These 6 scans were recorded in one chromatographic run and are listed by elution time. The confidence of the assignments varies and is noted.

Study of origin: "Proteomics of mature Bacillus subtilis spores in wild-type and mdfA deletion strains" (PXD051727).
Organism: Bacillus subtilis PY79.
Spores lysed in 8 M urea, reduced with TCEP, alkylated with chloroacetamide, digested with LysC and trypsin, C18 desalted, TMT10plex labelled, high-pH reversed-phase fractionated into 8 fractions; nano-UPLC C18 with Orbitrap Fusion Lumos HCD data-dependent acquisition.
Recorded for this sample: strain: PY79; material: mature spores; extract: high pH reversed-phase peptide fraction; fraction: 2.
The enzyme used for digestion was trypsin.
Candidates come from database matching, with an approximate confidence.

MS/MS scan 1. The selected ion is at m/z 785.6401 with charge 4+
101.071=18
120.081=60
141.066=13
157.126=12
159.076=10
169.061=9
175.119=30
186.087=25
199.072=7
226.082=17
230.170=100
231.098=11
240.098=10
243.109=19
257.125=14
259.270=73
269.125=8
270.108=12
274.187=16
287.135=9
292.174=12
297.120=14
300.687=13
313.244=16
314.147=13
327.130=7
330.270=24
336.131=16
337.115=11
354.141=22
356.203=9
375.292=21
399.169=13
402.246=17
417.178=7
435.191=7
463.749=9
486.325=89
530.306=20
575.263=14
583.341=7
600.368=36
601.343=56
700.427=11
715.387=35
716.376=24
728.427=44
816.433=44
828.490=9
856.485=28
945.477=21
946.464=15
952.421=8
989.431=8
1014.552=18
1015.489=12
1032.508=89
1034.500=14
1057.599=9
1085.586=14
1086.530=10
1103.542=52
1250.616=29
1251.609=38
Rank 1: K[+229.1629]QNQQSAAGQGQFGTEFASETNAQQVR 99%
Fragment ions: 175.119 (y1); 274.187 (y2); 402.246 (y3); 530.306 (y4); 601.343 (y5); 715.387 (y6); 816.433 (y7); 945.477 (y8); 1032.508 (y9); 1103.542 (y10); 1250.616 (y11); 486.325 (b2); 600.368 (b3); 300.687 (b3^2); 728.427 (b4); 856.485 (b5); 1014.552 (b7); 1085.586 (b8); 1015.489 (y9-17); 583.341 (b3-17); 292.174 (b3-17^2); 356.203 (b4-17^2); 463.749 (b6-17^2); 330.270 (a1); 700.427 (a4); 828.490 (a5); 1057.599 (a8); 141.066 (SA-18 internal); 159.076 (SA internal); 186.087 (GQ internal); 231.098 (TE internal); 243.109 (QN internal); 257.125 (QQ internal); 269.125 (QSA-18 internal); 287.135 (QSA internal); 314.147 (QGQ internal); 435.191 (FGTE internal); 101.071 (imm(Q)); 120.081 (imm(F)); 230.170 (intact tag); 1251.609 (y11 iso1)

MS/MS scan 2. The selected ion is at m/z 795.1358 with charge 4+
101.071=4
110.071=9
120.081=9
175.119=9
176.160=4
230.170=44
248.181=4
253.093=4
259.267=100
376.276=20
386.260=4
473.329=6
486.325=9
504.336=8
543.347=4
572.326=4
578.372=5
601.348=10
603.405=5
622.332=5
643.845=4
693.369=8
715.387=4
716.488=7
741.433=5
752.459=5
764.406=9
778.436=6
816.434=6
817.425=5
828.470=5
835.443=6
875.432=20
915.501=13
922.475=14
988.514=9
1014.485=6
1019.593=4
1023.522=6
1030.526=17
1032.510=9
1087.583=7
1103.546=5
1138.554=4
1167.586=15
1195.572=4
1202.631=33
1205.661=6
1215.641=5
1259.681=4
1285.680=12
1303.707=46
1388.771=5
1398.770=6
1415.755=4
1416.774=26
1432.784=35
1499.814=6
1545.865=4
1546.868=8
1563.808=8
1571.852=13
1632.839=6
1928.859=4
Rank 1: [+229.1629]-AK[+229.1629]EEGNDTIM[+15.9949]C[+57.0215]ASTGN[+0.9840]TSAAAAAYAAR 90%
Fragment ions: 175.119 (y1); 622.332 (y6); 693.369 (y7); 764.406 (y8); 835.443 (y9); 922.475 (y10); 1023.522 (y11); 1138.554 (y12); 1195.572 (y13); 1416.774 (b9); 1563.808 (b10); 1285.680 (b8-18); 1398.770 (b9-18); 1499.814 (b10-64); 1388.771 (a9); 230.170 (intact tag)

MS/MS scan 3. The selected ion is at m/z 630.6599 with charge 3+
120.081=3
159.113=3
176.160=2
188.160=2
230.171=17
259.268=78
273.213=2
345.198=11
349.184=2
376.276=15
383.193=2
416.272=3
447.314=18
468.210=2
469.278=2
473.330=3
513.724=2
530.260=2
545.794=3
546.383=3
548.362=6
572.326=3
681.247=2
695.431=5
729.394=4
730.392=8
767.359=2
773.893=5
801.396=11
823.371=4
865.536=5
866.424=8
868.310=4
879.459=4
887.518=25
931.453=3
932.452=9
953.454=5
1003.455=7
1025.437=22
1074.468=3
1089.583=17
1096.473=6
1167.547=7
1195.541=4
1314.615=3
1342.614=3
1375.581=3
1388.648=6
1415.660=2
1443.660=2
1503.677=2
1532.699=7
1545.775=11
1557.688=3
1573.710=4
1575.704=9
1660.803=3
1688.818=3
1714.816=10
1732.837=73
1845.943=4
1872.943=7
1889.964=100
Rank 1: [+229.1629]-DVQNDSDAVFTAK[+229.1629] with a sodium ion in place of a proton (+21.982 Da); the site is not settled 90%
Fragment ions: 376.276 (y1); 447.314 (y2); 548.362 (y3); 695.431 (y4); 865.536 (y6); 1089.583 (y8); 1545.775 (y12); 345.198 (b1); 572.326 (b3); 801.396 (b5); 1025.437 (b7); 1096.473 (b8); 1195.541 (b9); 1342.614 (b10); 1443.660 (b11); 416.272 (a2); 1167.547 (a9); 1314.615 (a10); 1415.660 (a11); 1889.964 (parent); 120.081 (imm(F)); 230.171 (intact tag)

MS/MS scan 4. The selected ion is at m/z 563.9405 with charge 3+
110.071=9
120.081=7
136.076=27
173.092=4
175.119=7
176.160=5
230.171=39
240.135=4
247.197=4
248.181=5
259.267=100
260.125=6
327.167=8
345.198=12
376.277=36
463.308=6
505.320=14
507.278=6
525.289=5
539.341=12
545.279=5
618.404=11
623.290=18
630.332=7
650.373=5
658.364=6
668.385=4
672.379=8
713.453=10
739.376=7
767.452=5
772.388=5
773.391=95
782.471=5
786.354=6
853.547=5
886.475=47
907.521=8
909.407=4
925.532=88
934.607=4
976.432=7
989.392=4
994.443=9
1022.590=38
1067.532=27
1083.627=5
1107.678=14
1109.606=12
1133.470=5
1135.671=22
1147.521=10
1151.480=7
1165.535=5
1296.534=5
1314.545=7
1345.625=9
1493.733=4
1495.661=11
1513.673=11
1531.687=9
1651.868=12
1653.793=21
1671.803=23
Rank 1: none found

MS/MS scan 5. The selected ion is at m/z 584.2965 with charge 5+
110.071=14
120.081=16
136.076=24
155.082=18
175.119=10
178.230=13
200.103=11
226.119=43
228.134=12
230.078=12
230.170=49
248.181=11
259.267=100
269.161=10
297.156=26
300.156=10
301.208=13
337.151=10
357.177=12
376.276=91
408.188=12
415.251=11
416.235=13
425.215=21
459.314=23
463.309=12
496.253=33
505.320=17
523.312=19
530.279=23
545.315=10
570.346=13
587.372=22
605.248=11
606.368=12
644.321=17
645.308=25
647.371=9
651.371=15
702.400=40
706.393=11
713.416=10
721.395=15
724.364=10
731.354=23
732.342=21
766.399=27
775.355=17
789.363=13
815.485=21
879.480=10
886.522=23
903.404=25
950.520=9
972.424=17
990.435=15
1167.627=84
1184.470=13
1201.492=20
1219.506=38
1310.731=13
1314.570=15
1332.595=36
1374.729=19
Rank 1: [+229.1629]-ANN[+0.9840]N[+0.9840]SGNSNNLLVPGAAQAIDQM[+15.9949]K[+229.1629] 35%; else [+229.1629]-AN[+0.9840]NN[+0.9840]SGNSNNLLVPGAAQAIDQM[+15.9949]K[+229.1629] 30%; else [+229.1629]-ANN[+0.9840]NSGN[+0.9840]SNNLLVPGAAQAIDQM[+15.9949]K[+229.1629] 15%; else [+229.1629]-AN[+0.9840]NNSGN[+0.9840]SNNLLVPGAAQAIDQM[+15.9949]K[+229.1629] 10%
Same sequence; the site is what is uncertain.
Fragment ions (top candidate): 376.276 (y1); 523.312 (y2); 651.371 (y3); 766.399 (y4); 879.480 (y5); 950.520 (y6); 1374.729 (y11); 301.208 (b1); 415.251 (b2); 530.279 (b3); 645.308 (b4); 732.342 (b5); 789.363 (b6); 903.404 (b7); 990.435 (b8); 459.314 (y2-64); 587.372 (y3-64); 702.400 (y4-64); 815.485 (y5-64); 886.522 (y6-64); 1310.731 (y11-64); 972.424 (b8-18); 1201.492 (b10-17); 1314.570 (b11-17); 200.103 (GAA internal); 226.119 (PGA internal); 297.156 (PGAA internal); 300.156 (AID internal); 357.177 (IDQ internal); 425.215 (PGAAQ internal); 496.253 (PGAAQA internal); 230.170 (intact tag)

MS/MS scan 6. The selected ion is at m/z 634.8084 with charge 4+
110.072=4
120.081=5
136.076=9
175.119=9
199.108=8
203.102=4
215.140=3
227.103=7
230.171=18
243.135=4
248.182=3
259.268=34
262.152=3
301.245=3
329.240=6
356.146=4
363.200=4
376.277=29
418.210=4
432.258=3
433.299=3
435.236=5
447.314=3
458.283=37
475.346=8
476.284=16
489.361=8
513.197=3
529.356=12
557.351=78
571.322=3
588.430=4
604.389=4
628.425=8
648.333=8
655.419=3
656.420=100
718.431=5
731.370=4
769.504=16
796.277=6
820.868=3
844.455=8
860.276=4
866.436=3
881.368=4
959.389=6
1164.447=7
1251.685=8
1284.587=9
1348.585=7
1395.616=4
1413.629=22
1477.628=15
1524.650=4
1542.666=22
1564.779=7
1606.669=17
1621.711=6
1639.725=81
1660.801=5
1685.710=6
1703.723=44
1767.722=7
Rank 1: [+229.1629]-VEVVIPEEYMGDIM[+15.9949]GDITSR + a potassium ion in place of a proton (+37.956 Da) (site open) 70%; else [+229.1629]-VEVVIPEEYM[+15.9949]GDIMGDITSR, carrying a potassium ion in place of a proton (+37.956 Da) at an undetermined site 20%
Same sequence; the site is what is uncertain.
Fragment ions (top candidate): 175.119 (y1); 262.152 (y2); 363.200 (y3); 476.284 (y4); 648.333 (y6); 329.240 (b1); 458.283 (b2); 557.351 (b3); 656.420 (b4); 769.504 (b5); 731.370 (y7-64); 844.455 (y8-64); 301.245 (a1); 529.356 (a3); 628.425 (a4); 356.146 (PEE internal); 136.076 (imm(Y)); 230.171 (intact tag)